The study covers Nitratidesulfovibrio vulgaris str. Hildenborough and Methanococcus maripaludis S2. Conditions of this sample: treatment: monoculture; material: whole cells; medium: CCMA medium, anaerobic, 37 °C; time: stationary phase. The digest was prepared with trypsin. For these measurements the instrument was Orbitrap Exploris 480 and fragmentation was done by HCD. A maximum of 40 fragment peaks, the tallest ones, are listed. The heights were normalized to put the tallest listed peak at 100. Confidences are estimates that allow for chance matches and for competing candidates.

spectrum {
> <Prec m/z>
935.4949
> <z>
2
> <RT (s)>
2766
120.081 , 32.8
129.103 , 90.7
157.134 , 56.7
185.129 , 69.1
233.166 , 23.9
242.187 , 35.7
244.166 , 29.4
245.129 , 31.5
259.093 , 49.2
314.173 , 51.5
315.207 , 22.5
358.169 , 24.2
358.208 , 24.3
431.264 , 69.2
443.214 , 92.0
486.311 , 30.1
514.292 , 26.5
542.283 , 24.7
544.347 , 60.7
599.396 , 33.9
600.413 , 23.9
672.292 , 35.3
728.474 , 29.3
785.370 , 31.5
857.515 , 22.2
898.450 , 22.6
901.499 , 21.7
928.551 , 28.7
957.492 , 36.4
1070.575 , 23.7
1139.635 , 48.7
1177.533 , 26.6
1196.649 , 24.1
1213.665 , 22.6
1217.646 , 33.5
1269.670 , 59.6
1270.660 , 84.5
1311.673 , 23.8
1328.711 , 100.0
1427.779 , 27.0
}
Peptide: ALEEVN[Deamidated]GDLAEAILKLGN (prob. 98%)
Error: +1.1 ppm; Share of listed intensity explained: 52%; Backbone bonds with an ion: 9 of 17; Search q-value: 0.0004; Order taken from the database: A1-L2, N6-L9, A12-I13, K15-N18
Ion assignments:
* 157.134 = a2
* 185.129 = b2
* 242.187 = internal LK
* 259.093 = internal EE
* 314.173 = b3
* 431.264 = y4
* 443.214 = b4
* 514.292 = a5
* 542.283 = b5
* 544.347 = y5
* 728.474 = y7
* 857.515 = y8
* 928.551 = y9
* 1139.635 = y11-NH3
* 1196.649 = y12-NH3
* 1311.673 = y13-NH3
* 1328.711 = y13
* 1427.779 = y14